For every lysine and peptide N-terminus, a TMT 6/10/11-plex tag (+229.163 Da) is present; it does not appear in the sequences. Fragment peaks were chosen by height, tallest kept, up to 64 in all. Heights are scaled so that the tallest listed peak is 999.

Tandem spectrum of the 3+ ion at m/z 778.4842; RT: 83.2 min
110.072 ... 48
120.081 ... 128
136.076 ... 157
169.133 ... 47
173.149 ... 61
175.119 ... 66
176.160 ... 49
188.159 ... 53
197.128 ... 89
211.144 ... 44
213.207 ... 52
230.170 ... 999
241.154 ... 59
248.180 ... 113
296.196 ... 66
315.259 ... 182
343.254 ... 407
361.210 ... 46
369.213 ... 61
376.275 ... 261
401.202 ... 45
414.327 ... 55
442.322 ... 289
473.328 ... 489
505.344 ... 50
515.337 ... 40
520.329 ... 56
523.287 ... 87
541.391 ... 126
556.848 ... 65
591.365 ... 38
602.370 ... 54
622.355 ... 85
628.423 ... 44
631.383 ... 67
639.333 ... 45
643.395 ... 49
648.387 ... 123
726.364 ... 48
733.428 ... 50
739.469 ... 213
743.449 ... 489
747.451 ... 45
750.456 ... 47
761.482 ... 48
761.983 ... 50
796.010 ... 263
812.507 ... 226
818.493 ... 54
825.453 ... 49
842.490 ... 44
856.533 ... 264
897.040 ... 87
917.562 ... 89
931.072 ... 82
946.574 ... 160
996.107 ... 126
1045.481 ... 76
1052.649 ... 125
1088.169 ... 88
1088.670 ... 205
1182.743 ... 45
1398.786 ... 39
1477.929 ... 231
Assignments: 169.133 internal-PV-CO | 197.128 internal-PV | 211.144 internal-IP | 230.170 tag ion | 296.196 internal-PVV | 315.259 a1 | 343.254 b1 | 376.275 y1 | 401.202 internal-VVSD | 414.327 a2 | 442.322 b2 | 473.328 y2 | 541.391 b3 | 602.370 y3 | 628.423 b4 | 631.383 y15+++ | 739.469 y11++ | 743.449 b5 | 761.482 b12++ | 761.983 b12++ isotope | 796.010 y12++ | 812.507 y5 | 856.533 b6 | 897.040 y14++ | 931.072 b15++ | 946.574 y15++ | 996.107 y16++ | 1052.649 b8 | 1182.743 y8 | 1477.929 y11
Leading candidate: LVVSDIPVVLTRPLEPK
Confidence: 0.99
Also possible: n/a
Calculated mass: 2332.4499 Da | Precursor error: -8.2 ppm | Share of listed intensity explained: 71% | Cleavages seen: 12 of 16 | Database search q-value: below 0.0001 | Source protein: Obscurin (OBSCN, A0A9L0SKN7) | Location: 2699-2715

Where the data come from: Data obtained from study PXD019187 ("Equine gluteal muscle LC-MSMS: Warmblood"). In terms of species, the sample is from Equus caballus. The sample: strain: Warmblood; material: gluteus medius muscle; mixed groups: myofibrillar myopathy and control horses in one TMT10 set; extract: RIPA buffer protein extract, tryptic peptides. Digestion of the proteins employed trypsin. The mass spectrometer was Q Exactive HF.